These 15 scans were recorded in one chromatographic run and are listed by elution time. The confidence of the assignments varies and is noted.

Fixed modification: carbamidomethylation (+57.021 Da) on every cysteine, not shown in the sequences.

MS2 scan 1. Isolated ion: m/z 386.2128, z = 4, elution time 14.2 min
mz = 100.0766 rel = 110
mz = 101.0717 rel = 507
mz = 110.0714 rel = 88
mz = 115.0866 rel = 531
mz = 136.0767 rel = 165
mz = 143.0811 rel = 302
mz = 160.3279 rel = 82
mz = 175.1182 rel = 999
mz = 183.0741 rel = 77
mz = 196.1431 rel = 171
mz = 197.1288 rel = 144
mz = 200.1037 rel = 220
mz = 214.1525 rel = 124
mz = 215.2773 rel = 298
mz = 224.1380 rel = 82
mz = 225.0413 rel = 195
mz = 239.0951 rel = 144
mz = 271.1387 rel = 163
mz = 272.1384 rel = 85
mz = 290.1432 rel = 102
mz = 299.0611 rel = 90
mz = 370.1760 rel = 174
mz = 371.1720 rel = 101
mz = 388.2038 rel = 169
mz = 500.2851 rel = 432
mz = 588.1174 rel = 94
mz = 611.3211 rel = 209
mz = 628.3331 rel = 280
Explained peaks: none
Plausible peptides: no peptide assigned

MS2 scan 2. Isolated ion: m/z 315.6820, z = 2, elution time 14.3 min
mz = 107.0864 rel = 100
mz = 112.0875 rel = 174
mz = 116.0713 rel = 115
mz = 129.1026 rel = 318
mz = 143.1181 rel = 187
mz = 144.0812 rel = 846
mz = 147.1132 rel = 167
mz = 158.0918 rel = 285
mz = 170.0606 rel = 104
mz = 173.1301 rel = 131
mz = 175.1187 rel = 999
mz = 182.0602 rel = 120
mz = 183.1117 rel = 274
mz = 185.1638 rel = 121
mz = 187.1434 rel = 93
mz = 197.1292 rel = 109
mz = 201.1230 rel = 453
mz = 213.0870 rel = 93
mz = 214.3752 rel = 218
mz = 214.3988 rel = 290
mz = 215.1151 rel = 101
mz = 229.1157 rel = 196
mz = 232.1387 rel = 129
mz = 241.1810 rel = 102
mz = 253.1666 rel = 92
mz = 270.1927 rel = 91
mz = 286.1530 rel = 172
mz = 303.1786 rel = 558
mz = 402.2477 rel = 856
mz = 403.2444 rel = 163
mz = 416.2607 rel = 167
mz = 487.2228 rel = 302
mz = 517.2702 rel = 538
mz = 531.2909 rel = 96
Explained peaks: none
Plausible peptides: none found

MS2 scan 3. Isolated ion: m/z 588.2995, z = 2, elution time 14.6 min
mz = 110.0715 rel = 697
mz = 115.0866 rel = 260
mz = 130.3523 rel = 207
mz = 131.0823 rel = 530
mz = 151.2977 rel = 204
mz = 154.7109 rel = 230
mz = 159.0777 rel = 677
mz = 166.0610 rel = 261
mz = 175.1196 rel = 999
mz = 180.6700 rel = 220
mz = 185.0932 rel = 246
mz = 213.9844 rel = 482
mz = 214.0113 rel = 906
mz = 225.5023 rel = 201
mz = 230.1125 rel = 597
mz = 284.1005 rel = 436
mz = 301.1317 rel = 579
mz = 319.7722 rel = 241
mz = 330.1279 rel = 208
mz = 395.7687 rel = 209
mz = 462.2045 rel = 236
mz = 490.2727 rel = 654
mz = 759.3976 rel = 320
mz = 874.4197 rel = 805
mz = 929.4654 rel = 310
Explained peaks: 175.12: y(1) +R, 490.27: y(4) +PAF, 159.08: b(2) +SA, 230.11: b(3) +A, 929.47: y(8)-NH3, 131.08: a(2)
Plausible peptides:
1. SAAADNRPAFR (possible)

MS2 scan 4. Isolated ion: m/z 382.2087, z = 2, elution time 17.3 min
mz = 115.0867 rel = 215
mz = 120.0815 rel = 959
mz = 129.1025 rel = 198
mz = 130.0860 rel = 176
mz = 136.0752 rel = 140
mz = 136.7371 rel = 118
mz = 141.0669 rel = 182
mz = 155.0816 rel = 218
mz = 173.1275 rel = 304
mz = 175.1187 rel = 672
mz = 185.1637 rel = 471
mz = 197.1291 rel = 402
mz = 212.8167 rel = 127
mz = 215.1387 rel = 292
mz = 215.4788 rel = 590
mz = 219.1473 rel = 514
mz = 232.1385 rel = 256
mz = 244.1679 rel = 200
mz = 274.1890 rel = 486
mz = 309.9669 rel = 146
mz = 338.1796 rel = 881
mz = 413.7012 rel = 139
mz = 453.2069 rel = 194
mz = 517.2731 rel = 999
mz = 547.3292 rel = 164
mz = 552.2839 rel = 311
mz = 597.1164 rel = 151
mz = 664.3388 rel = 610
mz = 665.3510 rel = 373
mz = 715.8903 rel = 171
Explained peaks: none
Plausible peptides: unidentified

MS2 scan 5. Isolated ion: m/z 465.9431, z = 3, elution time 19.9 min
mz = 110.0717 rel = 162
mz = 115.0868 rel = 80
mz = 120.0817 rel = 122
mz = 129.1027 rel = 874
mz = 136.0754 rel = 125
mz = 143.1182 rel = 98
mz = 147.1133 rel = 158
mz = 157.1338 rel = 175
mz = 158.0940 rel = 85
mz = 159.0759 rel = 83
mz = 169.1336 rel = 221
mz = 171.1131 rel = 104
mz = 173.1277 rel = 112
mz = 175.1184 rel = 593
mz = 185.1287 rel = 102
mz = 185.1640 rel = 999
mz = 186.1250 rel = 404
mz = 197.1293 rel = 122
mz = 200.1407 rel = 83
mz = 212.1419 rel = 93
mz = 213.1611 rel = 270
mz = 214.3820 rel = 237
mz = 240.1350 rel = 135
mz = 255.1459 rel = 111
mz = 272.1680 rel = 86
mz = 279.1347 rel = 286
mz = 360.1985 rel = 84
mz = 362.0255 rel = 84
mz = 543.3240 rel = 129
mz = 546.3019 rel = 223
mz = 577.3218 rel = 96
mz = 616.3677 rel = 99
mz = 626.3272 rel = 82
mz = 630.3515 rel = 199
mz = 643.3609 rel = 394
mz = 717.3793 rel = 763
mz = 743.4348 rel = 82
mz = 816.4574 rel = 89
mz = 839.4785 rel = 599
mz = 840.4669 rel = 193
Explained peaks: none
Plausible peptides: unknown

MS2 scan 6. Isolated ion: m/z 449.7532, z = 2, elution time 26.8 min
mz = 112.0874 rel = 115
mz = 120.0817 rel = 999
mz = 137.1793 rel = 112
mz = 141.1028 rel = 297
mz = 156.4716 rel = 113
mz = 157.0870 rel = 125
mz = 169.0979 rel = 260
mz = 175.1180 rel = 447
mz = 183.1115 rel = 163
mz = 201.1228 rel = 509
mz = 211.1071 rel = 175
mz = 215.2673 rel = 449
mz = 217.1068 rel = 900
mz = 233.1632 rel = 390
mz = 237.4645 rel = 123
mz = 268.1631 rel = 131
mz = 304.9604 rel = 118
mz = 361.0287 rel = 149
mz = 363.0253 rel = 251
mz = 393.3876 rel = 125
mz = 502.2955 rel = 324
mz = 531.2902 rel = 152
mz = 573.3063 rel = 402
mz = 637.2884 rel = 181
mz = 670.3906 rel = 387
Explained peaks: none
Plausible peptides: none found

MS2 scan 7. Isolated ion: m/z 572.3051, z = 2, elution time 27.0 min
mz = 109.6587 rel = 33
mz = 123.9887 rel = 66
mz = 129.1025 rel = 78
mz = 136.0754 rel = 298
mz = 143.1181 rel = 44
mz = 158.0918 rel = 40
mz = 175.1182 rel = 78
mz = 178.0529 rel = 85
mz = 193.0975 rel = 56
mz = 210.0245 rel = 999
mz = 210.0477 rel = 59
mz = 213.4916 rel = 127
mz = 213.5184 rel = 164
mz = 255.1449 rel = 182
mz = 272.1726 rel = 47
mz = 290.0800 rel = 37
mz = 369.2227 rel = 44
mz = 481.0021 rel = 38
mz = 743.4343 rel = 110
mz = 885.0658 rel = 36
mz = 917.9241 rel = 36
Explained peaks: none
Plausible peptides: unidentified

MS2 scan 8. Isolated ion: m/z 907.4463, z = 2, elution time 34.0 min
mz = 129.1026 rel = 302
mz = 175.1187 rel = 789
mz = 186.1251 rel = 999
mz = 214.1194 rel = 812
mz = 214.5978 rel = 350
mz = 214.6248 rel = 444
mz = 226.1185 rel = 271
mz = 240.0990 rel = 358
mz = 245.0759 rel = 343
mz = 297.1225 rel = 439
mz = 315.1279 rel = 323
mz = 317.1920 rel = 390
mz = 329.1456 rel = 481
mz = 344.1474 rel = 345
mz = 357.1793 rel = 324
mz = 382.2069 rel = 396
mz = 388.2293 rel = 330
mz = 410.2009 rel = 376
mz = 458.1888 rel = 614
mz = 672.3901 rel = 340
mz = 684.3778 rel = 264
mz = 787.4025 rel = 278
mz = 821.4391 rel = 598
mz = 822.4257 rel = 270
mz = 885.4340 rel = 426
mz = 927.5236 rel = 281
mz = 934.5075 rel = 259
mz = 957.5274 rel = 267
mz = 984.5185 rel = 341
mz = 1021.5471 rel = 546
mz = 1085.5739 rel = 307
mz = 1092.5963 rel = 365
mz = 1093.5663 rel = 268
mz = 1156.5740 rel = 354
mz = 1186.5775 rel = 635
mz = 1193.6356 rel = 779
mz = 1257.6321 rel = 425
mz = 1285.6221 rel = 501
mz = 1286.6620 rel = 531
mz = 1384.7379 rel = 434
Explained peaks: 175.12: y(1) +R, 317.19: y(3) +AA, 388.23: y(4) +A, 885.43: y(8), 1156.57: y(11) +ASL, 1257.63: y(12) +T, 214.12: b(2) +NV, 329.15: b(3) +D, 458.19: b(4) +E, 684.38: y(7)-CH4SO, 821.44: y(8)-CH4SO, 1021.55: y(10)-CH4SO, 1193.64: y(12)-CH4SO, 186.13: a(2), 344.15: int. VDE
Plausible peptides:
1. NVDEVTASLHNM(+15.99)VAAAR (confident)
Matched intensity: 48% | Protein: 5-methyltetrahydropteroyltriglutamate--homocysteine methyltransferase (metE, P9WK07) | Taxon: Mycobacterium tuberculosis

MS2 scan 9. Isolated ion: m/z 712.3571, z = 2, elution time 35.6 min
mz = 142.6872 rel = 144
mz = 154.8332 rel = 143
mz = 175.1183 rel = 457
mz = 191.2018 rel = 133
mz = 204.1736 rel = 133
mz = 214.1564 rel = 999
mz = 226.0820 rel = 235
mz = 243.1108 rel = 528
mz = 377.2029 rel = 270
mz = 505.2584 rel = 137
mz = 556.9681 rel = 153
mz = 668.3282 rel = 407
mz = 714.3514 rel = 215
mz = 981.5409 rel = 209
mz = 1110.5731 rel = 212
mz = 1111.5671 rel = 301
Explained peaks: 377.20: y(3) +TEK, 505.26: y(4) +Q, 668.33: y(5) +Y, 981.54: y(8) +TLV, 1110.57: y(9) +E, 243.11: b(2) +NQ, 226.08: b(2)-NH3
Plausible peptides:
1. NQAETLVYQTEK (confident)
Matched intensity: 43% | Protein: Chaperone protein DnaK (dnaK, P9WMJ9) | Taxon: Mycobacterium tuberculosis

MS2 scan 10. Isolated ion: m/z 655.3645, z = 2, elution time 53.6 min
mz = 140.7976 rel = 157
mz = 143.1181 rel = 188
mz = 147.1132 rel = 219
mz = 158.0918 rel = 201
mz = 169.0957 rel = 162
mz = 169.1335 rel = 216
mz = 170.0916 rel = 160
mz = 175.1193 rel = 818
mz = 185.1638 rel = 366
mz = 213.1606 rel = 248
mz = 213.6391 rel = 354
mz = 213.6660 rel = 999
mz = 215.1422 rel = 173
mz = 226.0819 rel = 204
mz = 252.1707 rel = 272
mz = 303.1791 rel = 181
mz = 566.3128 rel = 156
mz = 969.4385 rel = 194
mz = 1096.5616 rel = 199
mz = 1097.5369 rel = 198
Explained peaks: none
Plausible peptides: none found

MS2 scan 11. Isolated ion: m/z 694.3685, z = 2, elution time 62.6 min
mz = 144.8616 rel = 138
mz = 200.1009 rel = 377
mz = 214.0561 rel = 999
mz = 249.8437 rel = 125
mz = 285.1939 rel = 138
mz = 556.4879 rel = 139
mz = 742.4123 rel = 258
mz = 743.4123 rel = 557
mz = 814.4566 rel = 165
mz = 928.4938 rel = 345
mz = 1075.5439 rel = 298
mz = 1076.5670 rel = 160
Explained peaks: none
Plausible peptides: unidentified

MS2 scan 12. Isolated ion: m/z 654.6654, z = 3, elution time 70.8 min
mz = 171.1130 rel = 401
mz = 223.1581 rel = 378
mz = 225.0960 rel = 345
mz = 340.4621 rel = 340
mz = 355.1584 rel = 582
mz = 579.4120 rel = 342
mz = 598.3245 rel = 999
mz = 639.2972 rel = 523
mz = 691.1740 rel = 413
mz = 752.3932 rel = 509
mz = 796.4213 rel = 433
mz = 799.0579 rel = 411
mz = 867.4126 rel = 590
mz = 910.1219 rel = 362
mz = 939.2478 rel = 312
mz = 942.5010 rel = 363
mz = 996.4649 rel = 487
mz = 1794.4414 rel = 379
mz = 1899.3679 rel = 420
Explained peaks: 598.32: y(5), 796.42: y(7) +PT, 639.30: b(6), 752.39: b(7) +I, 867.41: b(8) +D, 996.46: b(9) +E, 171.11: int. LG, 225.10: int. SH, 355.16: int. PEQ
Plausible peptides:
1. DSVSHIIDELGPTPEQPK (probable)
Matched intensity: 57%

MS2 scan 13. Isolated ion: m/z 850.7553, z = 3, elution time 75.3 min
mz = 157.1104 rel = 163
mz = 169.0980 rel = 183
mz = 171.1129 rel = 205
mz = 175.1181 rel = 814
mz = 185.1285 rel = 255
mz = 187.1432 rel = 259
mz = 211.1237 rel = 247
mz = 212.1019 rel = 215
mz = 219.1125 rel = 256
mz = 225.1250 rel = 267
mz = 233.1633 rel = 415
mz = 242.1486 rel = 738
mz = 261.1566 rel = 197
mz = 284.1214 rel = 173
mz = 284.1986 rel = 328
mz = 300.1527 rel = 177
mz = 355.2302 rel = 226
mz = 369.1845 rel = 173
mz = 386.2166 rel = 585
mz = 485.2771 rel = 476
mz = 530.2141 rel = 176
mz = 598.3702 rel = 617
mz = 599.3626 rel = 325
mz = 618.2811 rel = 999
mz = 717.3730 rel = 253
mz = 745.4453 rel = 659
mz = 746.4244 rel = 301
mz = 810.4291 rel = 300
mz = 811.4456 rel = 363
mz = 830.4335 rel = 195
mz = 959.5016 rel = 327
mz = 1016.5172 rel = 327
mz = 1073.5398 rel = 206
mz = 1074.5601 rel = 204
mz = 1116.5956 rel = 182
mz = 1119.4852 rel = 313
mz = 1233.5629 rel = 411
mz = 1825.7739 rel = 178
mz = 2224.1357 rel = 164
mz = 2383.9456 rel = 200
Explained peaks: none
Plausible peptides: unassigned

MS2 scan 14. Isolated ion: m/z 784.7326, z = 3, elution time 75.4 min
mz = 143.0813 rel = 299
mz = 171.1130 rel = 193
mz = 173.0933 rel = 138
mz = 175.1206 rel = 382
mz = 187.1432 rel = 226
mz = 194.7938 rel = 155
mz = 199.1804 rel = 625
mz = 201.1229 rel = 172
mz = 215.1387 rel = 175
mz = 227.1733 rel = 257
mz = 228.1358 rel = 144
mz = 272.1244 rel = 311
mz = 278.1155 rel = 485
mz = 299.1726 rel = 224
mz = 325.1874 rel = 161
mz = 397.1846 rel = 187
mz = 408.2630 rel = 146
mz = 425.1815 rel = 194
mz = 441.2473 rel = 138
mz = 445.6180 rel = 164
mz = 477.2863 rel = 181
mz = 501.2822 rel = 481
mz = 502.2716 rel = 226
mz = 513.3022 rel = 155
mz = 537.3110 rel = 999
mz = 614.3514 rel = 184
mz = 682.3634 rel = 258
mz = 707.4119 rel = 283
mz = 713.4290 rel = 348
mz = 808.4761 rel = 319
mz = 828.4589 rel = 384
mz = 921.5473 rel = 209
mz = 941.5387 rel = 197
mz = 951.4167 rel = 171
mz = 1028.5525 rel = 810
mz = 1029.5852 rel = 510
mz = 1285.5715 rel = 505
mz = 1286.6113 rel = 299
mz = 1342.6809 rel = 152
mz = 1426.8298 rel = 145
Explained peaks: 175.12: y(1) +R, 682.36: y(6), 1285.57: y(11), 143.08: b(2) +AA, 272.12: b(3) +E, 299.17: int. AIN, 325.19: int. NIP
Plausible peptides:
1. AAELGITAINIPEDFDGIAEHR (possible)
Further peaks fit a co-eluting peptide: GGYFISLDVLPGTAR [z=2] - 278.12: b(3), 425.18: b(4), 501.28: y(5), 713.43: y(7), 828.46: y(8), 941.54: y(9)

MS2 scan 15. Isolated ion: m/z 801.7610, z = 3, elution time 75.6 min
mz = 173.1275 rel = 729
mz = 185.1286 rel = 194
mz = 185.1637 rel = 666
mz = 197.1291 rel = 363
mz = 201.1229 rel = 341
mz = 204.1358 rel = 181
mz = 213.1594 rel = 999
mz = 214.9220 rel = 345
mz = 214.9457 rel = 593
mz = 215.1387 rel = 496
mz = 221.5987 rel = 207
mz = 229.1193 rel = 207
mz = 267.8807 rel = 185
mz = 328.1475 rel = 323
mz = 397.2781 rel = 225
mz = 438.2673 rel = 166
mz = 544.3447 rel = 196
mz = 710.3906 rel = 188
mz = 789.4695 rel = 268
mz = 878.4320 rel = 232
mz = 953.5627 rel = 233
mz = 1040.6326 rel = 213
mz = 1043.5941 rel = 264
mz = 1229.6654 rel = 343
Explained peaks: none
Plausible peptides: not identified

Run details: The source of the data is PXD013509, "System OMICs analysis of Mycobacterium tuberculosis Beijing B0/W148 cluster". Organism(s): Mycobacterium tuberculosis. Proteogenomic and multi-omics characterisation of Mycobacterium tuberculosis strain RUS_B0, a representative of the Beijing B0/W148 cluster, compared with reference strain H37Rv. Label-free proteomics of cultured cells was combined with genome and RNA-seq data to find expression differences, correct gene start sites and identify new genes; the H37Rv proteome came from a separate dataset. Recorded for this sample: material: cells; medium: Middlebrook 7H9 with OADC; extract: whole-cell lysate, in-gel trypsin digest. Proteolytic enzyme: trypsin. Measured on Q Exactive.